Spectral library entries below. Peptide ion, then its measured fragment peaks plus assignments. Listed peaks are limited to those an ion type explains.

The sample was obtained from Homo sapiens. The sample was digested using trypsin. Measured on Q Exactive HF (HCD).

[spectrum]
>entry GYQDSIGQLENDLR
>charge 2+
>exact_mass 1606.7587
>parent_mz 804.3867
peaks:
101.071 / 30% (imm Q)
136.076 / 29% (imm Y)
175.119 / 16% (y1)
193.097 / 43% (a2)
221.092 / 20% (b2)
244.093 / 29% (internal QD)
288.203 / 61% (y2)
292.130 / 5% (internal YQ)
313.115 / 9% (internal QDS-H2O)
331.125 / 7% (internal QDS)
349.151 / 10% (b3)
403.230 / 4% (y3)
407.156 / 4% (internal YQD)
464.179 / 4% (b4)
517.273 / 16% (y4)
533.201 / 4% (b5-H2O)
551.210 / 5% (b5)
646.319 / 16% (y5)
759.400 / 23% (y6)
870.436 / 3% (y7-NH3)
887.456 / 12% (y7)
927.455 / 6% (y8-NH3)
944.480 / 100% (y8)
1057.565 / 21% (y9)
1144.595 / 24% (y10)
1259.622 / 25% (y11)
1370.657 / 5% (y12-NH3)
1387.680 / 2% (y12)
Match confidence: 99%

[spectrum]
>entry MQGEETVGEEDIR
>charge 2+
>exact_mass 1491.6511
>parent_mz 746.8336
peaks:
101.071 / 11% (imm Q)
102.056 / 9% (imm E)
104.053 / 77% (imm M)
175.119 / 29% (y1)
186.088 / 4% (internal QG)
187.072 / 12% (internal GE)
241.082 / 5% (internal EE-H2O)
243.080 / 24% (b2-NH3)
259.093 / 9% (internal EE)
260.107 / 39% (b2)
288.203 / 100% (y2)
317.128 / 19% (b3)
403.230 / 5% (y3)
532.274 / 10% (y4)
661.317 / 4% (y5)
718.338 / 55% (y6)
817.405 / 32% (y7)
918.454 / 36% (y8)
1029.487 / 8% (y9-H2O)
1047.498 / 23% (y9)
1176.536 / 10% (y10)
1233.560 / 76% (y11)
1344.587 / 11% (y12-NH3)
Match confidence: 99%

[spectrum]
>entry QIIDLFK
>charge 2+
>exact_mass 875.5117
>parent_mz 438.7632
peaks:
120.081 / 100% (imm F)
129.103 / 54% (y1-H2O)
130.087 / 62% (y1-NH3)
147.113 / 81% (y1)
201.124 / 22% (internal ID-CO)
214.156 / 15% (a2)
224.140 / 17% (b2-H2O)
229.118 / 26% (internal ID)
294.181 / 64% (y2)
342.202 / 19% (internal IID)
407.266 / 23% (y3)
452.251 / 94% (b4-H2O)
522.293 / 69% (y4)
565.335 / 18% (b5-H2O)
635.376 / 31% (y5)
Match confidence: 99%